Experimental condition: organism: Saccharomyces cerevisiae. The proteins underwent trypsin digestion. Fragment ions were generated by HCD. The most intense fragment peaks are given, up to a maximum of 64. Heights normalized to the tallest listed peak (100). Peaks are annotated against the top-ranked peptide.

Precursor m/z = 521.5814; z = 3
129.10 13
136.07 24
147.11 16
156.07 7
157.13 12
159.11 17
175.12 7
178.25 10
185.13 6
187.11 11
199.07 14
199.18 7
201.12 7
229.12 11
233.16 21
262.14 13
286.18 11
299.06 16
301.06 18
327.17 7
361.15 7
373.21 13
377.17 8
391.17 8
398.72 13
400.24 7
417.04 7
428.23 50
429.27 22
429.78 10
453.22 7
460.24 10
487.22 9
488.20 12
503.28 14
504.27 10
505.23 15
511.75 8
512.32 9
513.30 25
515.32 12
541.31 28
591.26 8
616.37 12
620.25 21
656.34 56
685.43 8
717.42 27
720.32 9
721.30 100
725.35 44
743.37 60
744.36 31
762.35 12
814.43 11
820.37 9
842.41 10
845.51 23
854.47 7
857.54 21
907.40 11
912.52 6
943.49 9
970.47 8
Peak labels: y1 +K (147.11), y2 +S[Formyl] (262.14), y3 +D (377.17), y4 +Q (505.23), y5 +D (620.25), y6 +T (721.30), y6^2 (361.15), y7 +V (820.37), y8 +S (907.40), b4 (428.23), b5 +L (541.31), b6 +D (656.34), b7 +S (743.37), b9 +VT (943.49), y1-18 (129.10), y4-18 (487.22), y4-17 (488.20), b3-18^2 (156.07), b7-18 (725.35), internal SV-28 (159.11), internal SV (187.11), internal VT (201.12)
Suggested sequence: RDGVLDSVTDQDS[Formyl]K, probability 0.90
Formula: C62H103N19O28 | Intensity explained: 50%